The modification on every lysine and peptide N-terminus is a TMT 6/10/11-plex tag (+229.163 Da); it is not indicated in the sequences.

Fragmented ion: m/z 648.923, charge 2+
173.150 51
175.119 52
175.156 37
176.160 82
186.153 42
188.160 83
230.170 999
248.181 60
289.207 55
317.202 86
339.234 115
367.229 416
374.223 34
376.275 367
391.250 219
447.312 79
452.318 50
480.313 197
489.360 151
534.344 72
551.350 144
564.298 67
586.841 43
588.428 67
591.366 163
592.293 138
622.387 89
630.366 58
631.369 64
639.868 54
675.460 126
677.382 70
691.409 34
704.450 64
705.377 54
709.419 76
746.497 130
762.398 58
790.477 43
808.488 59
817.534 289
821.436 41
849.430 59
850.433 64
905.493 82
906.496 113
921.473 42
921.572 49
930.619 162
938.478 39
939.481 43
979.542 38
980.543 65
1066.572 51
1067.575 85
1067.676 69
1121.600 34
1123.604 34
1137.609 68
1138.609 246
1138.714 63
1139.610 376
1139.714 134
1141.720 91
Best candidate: HIAASVLK (secure)
Mods: only the fixed ones | Bond coverage: 7 of 7 | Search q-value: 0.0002 | Source protein: Coenzyme Q8 (Coq8, Q9VYI6) | Residues: 484-491 | Precursor neutral mass: 1295.831 Da | Order not fixed by the main ion series: none
Interpreted peaks:
230.170,cleaved tag
339.234,a(1)
367.229,b(1)
376.275,y(1)
452.318,a(2)
480.313,b(2)
489.360,y(2)
551.350,b(3)
588.428,y(3)
622.387,b(4)
675.460,y(4)
691.409,b(5)-18
709.419,b(5)
746.497,y(5)
790.477,b(6)-18
808.488,b(6)
817.534,y(6)
921.572,b(7)
930.619,y(7)

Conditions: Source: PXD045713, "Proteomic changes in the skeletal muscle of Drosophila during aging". Sample source (organism): Drosophila melanogaster. Protease for the digest: trypsin. Run on Orbitrap Fusion, fragmented with HCD.